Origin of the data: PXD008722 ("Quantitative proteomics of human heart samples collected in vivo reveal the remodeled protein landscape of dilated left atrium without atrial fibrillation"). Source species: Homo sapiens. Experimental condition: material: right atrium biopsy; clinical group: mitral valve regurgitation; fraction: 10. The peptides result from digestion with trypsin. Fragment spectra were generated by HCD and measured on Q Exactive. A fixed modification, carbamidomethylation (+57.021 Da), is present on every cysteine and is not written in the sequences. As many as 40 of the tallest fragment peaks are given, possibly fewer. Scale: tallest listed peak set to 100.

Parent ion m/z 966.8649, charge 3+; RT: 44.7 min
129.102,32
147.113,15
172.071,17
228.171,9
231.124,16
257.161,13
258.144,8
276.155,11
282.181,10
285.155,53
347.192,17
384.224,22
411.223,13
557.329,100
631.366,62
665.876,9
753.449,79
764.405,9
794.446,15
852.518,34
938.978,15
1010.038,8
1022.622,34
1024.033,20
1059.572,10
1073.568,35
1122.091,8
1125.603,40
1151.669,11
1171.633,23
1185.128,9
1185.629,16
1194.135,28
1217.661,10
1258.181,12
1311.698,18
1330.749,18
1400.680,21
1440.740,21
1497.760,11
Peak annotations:
129.102: y1-H2O
147.113: y1
172.071: b2
228.171: int. VK
257.161: a3
258.144: y2-H2O
276.155: y2
282.181: int. PLA
285.155: b3
347.192: y3
384.224: b4
411.223: int. PLAE
557.329: y5
631.366: b6-H2O
665.876: b12^2+
753.449: y7
794.446: b14^2+
852.518: y8
938.978: b16^2+
1022.622: y10
1024.033: b18^2+
1073.568: b19^2+
1122.091: b20^2+
1125.603: y20^2+
1151.669: y11
1171.633: b21^2+
1185.128: y21-H2O^2+
1185.629: y21-NH3^2+
1194.135: y21^2+
1217.661: b11
1258.181: y22^2+
1311.698: y12
1330.749: b12
1440.740: y13
Peptide call: GNIVKHPLTQELKECEGIVPVPLAEK
Match probability: 0.99
Modifications: only the fixed ones
Mass error: +1.5 ppm
Bonds covered: 18 of 25
Residues the ladder does not order: G1-N2, P7-E11, G17-I18, P22-L23